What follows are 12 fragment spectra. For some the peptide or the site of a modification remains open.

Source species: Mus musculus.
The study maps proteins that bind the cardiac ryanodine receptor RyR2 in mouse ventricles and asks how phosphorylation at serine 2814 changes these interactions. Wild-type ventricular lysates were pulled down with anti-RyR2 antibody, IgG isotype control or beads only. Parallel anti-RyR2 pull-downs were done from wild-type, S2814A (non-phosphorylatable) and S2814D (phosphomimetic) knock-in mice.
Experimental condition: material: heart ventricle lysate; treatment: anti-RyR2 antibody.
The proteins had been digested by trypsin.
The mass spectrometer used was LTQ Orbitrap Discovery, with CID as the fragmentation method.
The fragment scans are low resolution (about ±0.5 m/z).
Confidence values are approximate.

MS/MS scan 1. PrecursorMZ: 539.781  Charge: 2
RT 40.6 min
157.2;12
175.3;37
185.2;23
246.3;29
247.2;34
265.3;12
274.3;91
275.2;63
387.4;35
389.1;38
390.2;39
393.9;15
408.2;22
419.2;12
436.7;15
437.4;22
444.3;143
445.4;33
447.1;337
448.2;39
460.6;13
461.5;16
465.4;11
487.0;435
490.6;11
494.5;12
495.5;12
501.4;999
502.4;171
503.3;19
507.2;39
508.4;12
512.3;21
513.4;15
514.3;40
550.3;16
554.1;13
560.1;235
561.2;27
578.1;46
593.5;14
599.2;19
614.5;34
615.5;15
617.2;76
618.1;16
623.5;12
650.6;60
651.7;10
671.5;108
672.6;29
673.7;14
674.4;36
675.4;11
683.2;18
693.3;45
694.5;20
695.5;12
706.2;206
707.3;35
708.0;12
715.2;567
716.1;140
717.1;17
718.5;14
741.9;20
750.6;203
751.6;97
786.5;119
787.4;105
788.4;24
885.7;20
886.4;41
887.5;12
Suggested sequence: Q[Deamidated]YDGIGGLVR (prob. 95%)
Formula: C47H75N13O16 | From protein: Ryanodine receptor 2 (Ryr2, E9Q401)
Ion assignments:
175.3 → y(1)
274.3 → y(2)
387.4 → y(3)
444.3 → y(4)
501.4 → y(5)
614.5 → y(6)
671.5 → y(7)
786.5 → y(8)
408.2 → b(3)
390.2 → b(3)-H2O
447.1 → b(4)-H2O
674.4 → b(7)-H2O
886.4 → b(9)-H2O
445.4 → y(4) 13C
502.4 → y(5) 13C
615.5 → y(6) 13C
672.6 → y(7) 13C
675.4 → b(7)-H2O 13C

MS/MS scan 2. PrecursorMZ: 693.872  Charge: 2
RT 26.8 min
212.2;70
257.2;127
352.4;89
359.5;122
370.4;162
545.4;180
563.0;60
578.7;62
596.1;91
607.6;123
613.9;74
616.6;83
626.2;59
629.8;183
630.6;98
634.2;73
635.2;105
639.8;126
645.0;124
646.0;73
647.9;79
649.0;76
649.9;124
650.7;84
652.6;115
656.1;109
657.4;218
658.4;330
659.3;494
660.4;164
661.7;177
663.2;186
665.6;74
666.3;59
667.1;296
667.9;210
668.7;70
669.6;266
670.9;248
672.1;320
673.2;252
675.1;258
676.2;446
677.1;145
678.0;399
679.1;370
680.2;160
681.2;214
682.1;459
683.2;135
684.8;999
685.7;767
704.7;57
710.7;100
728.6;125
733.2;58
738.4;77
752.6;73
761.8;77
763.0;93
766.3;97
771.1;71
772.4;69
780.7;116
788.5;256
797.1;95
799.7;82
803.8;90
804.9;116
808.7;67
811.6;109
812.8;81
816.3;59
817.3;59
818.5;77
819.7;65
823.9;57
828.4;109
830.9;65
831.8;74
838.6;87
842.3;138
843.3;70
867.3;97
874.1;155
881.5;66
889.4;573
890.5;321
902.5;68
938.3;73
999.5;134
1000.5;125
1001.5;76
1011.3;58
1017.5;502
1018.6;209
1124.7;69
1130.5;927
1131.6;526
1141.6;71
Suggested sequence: [Carbamidomethyl]-AKLQTENGELAR (prob. 70%)
Ion assignments:
545.4 → y(5)
659.3 → y(6)
788.5 → y(7)
889.4 → y(8)
1017.5 → y(9)
1130.5 → y(10)
257.2 → b(2)
370.4 → b(3)
842.3 → b(7)
1141.6 → b(10)
999.5 → y(9)-H2O
881.5 → b(8)-H2O
1124.7 → b(10)-NH3
684.8 → precursor-H2O++
660.4 → y(6) 13C
843.3 → b(7) 13C
890.5 → y(8) 13C
1018.6 → y(9) 13C
1131.6 → y(10) 13C

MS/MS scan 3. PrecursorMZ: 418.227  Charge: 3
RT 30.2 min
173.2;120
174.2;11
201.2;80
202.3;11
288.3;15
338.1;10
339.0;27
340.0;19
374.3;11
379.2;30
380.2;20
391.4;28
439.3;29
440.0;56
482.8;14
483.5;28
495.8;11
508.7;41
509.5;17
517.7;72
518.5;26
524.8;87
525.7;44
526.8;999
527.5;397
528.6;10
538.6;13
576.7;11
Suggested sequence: TVSSPN[Deamidated]QHLLR (prob. 55%) / TVSSPNQ[Deamidated]HLLR (prob. 40%)
Localization is not certain.
From protein: Ryanodine receptor 2 (Ryr2, E9Q401)
Ion assignments (first sequence):
391.4 → y(6)++
440.0 → y(7)++
526.8 → y(9)++
201.2 → b(2)
173.2 → a(2)

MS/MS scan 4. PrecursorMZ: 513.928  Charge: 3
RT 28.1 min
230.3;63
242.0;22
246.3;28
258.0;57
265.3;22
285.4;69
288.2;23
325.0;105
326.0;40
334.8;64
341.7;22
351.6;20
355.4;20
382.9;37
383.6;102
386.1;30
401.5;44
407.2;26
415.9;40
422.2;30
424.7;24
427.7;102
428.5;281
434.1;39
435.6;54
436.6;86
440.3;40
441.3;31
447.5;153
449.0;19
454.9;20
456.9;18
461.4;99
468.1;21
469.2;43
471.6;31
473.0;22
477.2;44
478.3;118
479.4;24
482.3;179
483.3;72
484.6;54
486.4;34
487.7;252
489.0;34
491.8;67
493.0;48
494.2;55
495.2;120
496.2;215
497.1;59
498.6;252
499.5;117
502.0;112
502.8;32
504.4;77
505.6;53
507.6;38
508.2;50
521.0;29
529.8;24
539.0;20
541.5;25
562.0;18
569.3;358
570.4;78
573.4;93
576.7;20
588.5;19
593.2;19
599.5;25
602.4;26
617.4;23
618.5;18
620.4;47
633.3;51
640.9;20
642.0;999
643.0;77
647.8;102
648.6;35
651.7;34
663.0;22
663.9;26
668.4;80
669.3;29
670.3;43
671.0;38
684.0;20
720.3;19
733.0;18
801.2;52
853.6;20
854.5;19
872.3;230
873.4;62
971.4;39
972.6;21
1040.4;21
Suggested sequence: [Carbamidomethyl]-TVHYEGGAVSVHAR (prob. 70%)
Ion assignments:
246.3 → y(2)
482.3 → y(4)
569.3 → y(5)
668.4 → y(6)
853.6 → y(9)
573.4 → y(11)++
642.0 → y(12)++
428.5 → y(12)+++
461.4 → y(13)+++
872.3 → b(8)
436.6 → b(8)++
971.4 → b(9)
647.8 → b(12)++
427.7 → y(9)++ or b(8)-H2O++
483.3 → y(4) 13C
570.4 → y(5) 13C
873.4 → b(8) 13C
972.6 → b(9) 13C

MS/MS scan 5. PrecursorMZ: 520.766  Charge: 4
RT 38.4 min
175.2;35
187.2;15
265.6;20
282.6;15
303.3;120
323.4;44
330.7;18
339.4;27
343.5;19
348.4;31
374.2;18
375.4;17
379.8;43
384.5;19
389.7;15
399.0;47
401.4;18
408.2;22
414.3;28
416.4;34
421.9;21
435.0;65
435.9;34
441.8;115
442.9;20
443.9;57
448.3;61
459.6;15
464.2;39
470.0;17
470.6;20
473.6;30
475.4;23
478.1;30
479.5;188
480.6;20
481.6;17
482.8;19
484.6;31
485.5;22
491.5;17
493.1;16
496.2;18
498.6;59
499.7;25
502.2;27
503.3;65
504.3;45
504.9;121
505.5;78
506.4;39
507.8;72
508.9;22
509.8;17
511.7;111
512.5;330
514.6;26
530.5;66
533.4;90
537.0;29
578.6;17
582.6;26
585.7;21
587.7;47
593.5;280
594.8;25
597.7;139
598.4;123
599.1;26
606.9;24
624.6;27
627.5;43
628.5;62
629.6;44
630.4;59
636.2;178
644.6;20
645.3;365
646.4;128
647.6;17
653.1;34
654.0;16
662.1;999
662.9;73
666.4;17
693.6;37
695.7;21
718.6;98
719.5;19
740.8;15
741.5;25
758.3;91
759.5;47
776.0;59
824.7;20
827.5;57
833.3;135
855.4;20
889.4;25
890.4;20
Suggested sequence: [Carbamidomethyl]-KHADSVAELGEQIDNLQR (prob. 45%) / KH[Carbamidomethyl]ADSVAELGEQIDNLQR (prob. 20%)
Localization is not certain.
Ion assignments (first sequence):
175.2 → y(1)
303.3 → y(2)
416.4 → y(3)
530.5 → y(4)
645.3 → y(5)
758.3 → y(6)
504.9 → b(9)++
533.4 → b(10)++
597.7 → b(11)++
662.1 → b(12)++
441.8 → b(12)+++
718.6 → b(13)++
479.5 → b(13)+++
833.3 → b(15)++
636.2 → b(17)+++
512.5 → y(4)-H2O
593.5 → y(10)++ or b(16)+++
646.4 → y(5) 13C
759.5 → y(6) 13C

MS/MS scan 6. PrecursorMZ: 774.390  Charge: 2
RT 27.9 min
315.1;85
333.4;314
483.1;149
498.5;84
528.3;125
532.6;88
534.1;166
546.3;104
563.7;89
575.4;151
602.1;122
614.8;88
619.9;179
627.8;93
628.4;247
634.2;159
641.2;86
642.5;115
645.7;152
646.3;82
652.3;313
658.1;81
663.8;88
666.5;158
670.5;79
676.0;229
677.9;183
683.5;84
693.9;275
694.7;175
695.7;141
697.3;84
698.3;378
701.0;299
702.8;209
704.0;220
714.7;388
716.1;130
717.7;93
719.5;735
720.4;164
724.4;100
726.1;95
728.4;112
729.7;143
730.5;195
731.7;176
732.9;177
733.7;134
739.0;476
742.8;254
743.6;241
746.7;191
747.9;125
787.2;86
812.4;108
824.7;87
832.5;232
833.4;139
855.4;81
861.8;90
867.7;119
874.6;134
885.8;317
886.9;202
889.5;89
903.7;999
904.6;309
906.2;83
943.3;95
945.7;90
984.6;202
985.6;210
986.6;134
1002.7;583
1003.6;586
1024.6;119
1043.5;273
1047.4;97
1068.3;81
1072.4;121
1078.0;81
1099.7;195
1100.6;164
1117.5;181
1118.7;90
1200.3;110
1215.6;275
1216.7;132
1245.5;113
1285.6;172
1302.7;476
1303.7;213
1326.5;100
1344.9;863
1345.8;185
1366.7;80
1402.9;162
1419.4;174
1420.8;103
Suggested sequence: [Carbamidomethyl]-STGQDVALRTEEGK (prob. 65%)
Ion assignments:
333.4 → y(3)
719.5 → y(6)
832.5 → y(7)
903.7 → y(8)
1002.7 → y(9)
1302.7 → y(12)
546.3 → b(5)
985.6 → b(9)
1215.6 → b(11)
1344.9 → b(12)
1099.7 → y(10)-H2O
528.3 → b(5)-H2O
628.4 → b(6)-NH3
720.4 → y(6) 13C
833.4 → y(7) 13C
904.6 → y(8) 13C
986.6 → b(9) 13C
1216.7 → b(11) 13C
1303.7 → y(12) 13C
1345.8 → b(12) 13C

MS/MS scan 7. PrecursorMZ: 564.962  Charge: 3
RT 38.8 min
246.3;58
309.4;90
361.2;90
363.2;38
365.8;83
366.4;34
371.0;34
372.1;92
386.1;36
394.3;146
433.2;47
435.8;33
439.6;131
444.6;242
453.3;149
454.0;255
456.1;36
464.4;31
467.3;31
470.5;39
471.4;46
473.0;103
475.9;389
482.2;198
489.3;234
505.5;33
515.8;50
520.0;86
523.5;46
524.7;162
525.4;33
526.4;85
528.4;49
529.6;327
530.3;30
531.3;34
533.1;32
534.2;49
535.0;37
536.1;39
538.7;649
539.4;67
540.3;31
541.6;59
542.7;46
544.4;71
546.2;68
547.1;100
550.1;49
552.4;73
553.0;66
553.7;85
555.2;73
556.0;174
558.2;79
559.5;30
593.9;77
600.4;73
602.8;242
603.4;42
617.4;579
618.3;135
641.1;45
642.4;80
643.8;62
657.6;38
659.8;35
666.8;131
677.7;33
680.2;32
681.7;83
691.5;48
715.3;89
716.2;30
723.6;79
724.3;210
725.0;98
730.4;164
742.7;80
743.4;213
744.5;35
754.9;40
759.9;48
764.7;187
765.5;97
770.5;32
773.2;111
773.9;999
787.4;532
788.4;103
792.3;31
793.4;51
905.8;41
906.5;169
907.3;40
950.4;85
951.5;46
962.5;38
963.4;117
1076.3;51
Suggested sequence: IRQ[Deamidated]GWTYGIQQDVK (prob. 95%)
Formula: C76H117N21O23 | From protein: Ryanodine receptor 2 (Ryr2, E9Q401)
Ion assignments:
361.2 → y(3)
489.3 → y(4)
617.4 → y(5)
309.4 → y(5)++
730.4 → y(6)
365.8 → y(6)++
787.4 → y(7)
394.3 → y(7)++
950.4 → y(8)
475.9 → y(8)++
526.4 → y(9)++
642.4 → b(5)
743.4 → b(6)
372.1 → b(6)++
906.5 → b(7)
454.0 → b(7)++
963.4 → b(8)
482.2 → b(8)++
538.7 → b(9)++
602.8 → b(10)++
666.8 → b(11)++
724.3 → b(12)++
773.9 → b(13)++
715.3 → b(12)-H2O++ or a(6)
618.3 → y(5) 13C
744.5 → b(6) 13C
788.4 → y(7) 13C
951.5 → y(8) 13C

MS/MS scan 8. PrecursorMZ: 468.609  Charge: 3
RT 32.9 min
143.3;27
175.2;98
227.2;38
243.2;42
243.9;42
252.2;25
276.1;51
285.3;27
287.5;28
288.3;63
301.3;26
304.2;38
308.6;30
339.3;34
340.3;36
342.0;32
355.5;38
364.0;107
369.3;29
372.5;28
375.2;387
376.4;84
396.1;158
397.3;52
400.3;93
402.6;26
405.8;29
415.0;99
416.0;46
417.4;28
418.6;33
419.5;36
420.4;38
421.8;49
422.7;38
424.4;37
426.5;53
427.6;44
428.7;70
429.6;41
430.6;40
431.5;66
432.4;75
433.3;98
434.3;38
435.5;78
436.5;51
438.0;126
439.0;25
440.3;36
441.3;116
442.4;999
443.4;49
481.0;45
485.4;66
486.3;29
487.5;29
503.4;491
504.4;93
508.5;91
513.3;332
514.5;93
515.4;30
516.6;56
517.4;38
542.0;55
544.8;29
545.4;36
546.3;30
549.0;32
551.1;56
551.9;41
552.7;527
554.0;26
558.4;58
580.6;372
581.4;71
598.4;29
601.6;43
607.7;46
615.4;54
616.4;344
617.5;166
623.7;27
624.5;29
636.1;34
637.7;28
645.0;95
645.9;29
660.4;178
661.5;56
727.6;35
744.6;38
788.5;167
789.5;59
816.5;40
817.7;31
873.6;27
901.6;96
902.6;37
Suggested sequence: [Carbamidomethyl]-SRVIFQLKAER (prob. 30%)
Ion assignments:
175.2 → y(1)
304.2 → y(2)
375.2 → y(3)
503.4 → y(4)
616.4 → y(5)
552.7 → y(9)++
400.3 → b(3)
513.3 → b(4)
660.4 → b(5)
788.5 → b(6)
901.6 → b(7)
442.4 → b(7)-H2O++
376.4 → y(3) 13C
504.4 → y(4) 13C
514.5 → b(4) 13C
617.5 → y(5) 13C
661.5 → b(5) 13C
789.5 → b(6) 13C
902.6 → b(7) 13C

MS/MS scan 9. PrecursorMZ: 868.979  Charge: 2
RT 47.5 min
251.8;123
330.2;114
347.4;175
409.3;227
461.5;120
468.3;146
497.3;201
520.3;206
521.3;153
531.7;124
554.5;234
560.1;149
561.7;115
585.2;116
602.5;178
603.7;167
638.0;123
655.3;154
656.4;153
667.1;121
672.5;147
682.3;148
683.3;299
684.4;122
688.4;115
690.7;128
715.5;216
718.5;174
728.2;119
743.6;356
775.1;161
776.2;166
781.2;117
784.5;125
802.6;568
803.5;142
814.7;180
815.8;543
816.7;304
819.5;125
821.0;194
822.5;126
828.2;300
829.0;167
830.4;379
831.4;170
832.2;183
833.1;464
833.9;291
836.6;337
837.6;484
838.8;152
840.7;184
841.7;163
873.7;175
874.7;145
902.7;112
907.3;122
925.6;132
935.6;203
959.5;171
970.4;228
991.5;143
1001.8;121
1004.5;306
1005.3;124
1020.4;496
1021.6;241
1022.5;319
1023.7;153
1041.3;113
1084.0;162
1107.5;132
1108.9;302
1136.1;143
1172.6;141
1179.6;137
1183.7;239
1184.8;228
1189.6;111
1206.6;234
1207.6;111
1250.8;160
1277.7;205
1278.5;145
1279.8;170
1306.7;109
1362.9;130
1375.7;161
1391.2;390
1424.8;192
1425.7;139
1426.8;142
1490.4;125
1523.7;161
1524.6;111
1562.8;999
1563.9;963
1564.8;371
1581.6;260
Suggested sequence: [Carbamidomethyl]-RVIQYFASIAAIGDR (prob. 85%)
Formula: C78H125N23O22 | From protein: Myosin-6 (Myh6, Q02566)
Ion assignments:
347.4 → y(3)
602.5 → y(6)
715.5 → y(7)
802.6 → y(8)
873.7 → y(9)
1020.4 → y(10)
1183.7 → y(11)
1424.8 → y(13)
1523.7 → y(14)
554.5 → b(4)
935.6 → b(7)
1022.5 → b(8)
1206.6 → b(10)
1277.7 → b(11)
1562.8 → b(14)
330.2 → y(3)-NH3
784.5 → y(8)-H2O
409.3 → b(3)-NH3
1004.5 → b(8)-H2O
1189.6 → b(10)-NH3
836.6 → a(6)
803.5 → y(8) 13C
1005.3 → b(8)-H2O 13C
1021.6 → y(10) 13C
1023.7 → b(8) 13C
1207.6 → b(10) 13C
1278.5 → b(11) 13C
1425.7 → y(13) 13C
1524.6 → y(14) 13C
1563.9 → b(14) 13C

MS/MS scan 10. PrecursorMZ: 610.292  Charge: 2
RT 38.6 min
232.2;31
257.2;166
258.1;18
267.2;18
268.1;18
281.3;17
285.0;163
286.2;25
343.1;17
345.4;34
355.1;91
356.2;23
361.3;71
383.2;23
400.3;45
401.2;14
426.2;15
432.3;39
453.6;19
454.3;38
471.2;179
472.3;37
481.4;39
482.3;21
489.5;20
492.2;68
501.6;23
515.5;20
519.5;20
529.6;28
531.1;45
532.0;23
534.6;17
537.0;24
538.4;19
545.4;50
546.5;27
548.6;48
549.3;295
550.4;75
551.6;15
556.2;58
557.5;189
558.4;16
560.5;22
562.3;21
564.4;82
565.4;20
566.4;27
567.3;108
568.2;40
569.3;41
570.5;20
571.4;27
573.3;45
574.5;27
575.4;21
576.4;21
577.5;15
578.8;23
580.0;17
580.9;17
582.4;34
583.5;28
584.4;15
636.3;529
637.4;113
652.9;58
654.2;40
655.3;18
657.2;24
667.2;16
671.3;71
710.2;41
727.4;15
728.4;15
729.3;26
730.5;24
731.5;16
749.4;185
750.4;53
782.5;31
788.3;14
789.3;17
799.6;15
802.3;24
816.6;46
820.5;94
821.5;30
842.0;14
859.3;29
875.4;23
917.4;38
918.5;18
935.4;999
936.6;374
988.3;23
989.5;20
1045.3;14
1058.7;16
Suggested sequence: [Carbamidomethyl]-NIDALSGMEGR (prob. 50%)
Ion assignments:
232.2 → y(2)
361.3 → y(3)
492.2 → y(4)
549.3 → y(5)
636.3 → y(6)
749.4 → y(7)
820.5 → y(8)
935.4 → y(9)
285.0 → b(2)
400.3 → b(3)
471.2 → b(4)
671.3 → b(6)
859.3 → b(8)
917.4 → y(9)-H2O
383.2 → b(3)-NH3
454.3 → b(4)-NH3
566.4 → b(5)-H2O
567.3 → b(5)-NH3
257.2 → a(2)
401.2 → b(3) 13C
472.3 → b(4) 13C
550.4 → y(5) 13C
568.2 → b(5)-NH3 13C
637.4 → y(6) 13C
750.4 → y(7) 13C
821.5 → y(8) 13C
918.5 → y(9)-H2O 13C
936.6 → y(9) 13C

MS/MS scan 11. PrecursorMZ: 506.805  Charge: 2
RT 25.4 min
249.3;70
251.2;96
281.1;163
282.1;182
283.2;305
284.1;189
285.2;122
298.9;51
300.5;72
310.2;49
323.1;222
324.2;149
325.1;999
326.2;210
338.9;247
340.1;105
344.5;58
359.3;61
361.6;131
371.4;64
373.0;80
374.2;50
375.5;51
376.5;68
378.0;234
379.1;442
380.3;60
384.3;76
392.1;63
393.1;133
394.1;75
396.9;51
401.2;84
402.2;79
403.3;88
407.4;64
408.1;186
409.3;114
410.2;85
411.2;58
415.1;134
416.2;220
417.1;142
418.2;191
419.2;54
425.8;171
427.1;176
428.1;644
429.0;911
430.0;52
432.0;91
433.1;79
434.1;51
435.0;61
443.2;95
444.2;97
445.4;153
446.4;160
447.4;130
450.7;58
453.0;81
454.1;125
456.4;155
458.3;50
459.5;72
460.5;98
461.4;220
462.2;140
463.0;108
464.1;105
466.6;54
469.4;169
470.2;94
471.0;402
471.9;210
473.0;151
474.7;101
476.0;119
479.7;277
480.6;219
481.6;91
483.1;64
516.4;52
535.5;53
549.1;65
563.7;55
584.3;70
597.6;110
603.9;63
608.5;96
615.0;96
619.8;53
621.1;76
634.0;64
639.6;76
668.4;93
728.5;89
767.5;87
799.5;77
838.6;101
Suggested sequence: [Carbamidomethyl]-RALQAAVAR (prob. 25%)
Ion assignments:
416.2 → y(4)
728.5 → y(7)
799.5 → y(8)
668.4 → b(6)
767.5 → b(7)
838.6 → b(8)

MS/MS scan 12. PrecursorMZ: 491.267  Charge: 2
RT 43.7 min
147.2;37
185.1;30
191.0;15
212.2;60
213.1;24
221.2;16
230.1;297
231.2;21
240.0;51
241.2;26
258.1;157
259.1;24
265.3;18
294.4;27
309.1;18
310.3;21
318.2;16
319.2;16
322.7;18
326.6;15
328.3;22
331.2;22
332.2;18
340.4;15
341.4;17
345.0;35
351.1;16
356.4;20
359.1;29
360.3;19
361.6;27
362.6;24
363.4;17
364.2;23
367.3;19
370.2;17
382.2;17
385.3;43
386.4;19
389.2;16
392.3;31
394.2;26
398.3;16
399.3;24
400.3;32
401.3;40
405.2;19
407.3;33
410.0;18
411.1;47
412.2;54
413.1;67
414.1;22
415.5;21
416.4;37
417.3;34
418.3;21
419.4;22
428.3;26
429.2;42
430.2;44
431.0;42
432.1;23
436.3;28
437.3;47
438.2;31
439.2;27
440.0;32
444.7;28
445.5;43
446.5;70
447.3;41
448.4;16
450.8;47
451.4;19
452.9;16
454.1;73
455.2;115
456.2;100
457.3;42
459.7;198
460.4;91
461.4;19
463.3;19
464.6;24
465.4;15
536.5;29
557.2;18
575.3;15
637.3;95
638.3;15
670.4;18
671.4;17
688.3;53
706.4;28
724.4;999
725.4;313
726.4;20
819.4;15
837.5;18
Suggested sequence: [Carbamidomethyl]-SLSTELFK (prob. 45%) / [Carbamidomethyl]-SLSTEIFK (prob. 45%)
Mass alone cannot separate the I and L versions.
Ion assignments (first sequence):
147.2 → y(1)
407.3 → y(3)
637.3 → y(5)
724.4 → y(6)
258.1 → b(2)
345.0 → b(3)
688.3 → b(6)
706.4 → y(6)-H2O
240.0 → b(2)-H2O
230.1 → a(2)
638.3 → y(5) 13C
725.4 → y(6) 13C